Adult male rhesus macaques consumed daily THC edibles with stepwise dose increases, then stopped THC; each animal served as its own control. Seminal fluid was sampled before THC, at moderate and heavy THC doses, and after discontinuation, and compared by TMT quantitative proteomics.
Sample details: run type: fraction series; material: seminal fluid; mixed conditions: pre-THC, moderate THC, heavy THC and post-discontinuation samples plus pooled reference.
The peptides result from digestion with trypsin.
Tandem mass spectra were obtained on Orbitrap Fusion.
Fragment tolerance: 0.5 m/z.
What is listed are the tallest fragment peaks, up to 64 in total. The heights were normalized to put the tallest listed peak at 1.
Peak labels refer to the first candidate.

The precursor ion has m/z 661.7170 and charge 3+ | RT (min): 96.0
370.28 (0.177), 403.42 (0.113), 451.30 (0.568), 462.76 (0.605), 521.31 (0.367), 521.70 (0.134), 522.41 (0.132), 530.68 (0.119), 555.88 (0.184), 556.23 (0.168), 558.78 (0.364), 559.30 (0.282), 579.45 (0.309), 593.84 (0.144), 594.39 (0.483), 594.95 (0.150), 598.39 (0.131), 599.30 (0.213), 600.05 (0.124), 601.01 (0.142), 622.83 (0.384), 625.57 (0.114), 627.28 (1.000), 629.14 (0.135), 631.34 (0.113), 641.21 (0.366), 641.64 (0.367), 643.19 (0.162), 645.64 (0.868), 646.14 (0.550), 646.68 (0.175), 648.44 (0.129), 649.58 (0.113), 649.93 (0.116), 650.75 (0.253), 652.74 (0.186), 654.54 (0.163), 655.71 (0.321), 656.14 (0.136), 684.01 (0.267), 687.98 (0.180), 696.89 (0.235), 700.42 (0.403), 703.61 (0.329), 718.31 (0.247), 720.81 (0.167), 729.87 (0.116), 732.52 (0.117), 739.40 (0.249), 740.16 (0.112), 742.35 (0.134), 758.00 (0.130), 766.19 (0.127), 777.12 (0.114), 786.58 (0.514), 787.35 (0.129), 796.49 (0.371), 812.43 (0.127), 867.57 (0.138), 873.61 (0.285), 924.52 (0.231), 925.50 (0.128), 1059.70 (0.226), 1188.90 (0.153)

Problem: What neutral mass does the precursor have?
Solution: In daltons, 1982.129, from (m/z − 1.00728) × 3.

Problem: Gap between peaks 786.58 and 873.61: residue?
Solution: Here the gap is 87.03, a match for serine (S) with its residue mass of 87.03.

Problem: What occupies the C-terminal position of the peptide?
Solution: Lysine, i.e. K.

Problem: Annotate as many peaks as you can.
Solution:
y_1: 451.30
y_2: 579.45
y_3: 739.40
y_3^2: 370.28
y_4: 796.49
y_5: 867.57
y_6: 924.52
y_6^2: 462.76
y_7^2: 555.88
y_8^2: 599.30
b_5: 786.58
b_6: 873.61
b_7: 1059.70
b_7^2: 530.68
b_8^2: 558.78
b_9^2: 594.39
b_10^2: 622.83
b_7-18^2: 521.31
b_12-18^2: 758.00
precursor-18^3: 655.71
y_6 M+1: 925.50

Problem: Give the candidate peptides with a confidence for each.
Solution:
- (+304.21)-LVGLVSWGAGC(+57.02)QK(+304.21) 0.99

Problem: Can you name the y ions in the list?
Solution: y1, y2, y3, y4, y5, y6, y7 and y8.

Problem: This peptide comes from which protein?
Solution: Probable threonine protease PRSS50 (PRSS50, A0A5F7ZGK0), residues 571 to 583 (other genes whose proteins hold it: 1).